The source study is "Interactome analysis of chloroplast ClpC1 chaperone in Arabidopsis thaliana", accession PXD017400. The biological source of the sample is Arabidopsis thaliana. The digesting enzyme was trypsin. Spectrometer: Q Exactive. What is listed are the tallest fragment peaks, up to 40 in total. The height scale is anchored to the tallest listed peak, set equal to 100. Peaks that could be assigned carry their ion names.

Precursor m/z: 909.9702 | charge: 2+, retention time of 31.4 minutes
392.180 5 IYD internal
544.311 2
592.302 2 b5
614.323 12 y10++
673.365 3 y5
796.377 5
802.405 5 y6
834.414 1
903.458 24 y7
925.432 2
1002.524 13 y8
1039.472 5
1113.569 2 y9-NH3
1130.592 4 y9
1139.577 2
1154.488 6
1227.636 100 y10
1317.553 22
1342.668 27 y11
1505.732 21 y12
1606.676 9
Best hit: LSIYDPQVTEEQIQR
Probability correct: 0.50
Runners-up: ISIYDPQVTEEQIQR 0.50
The I/L forms fit the peaks equally well.
Precursor neutral mass: 1817.926 Da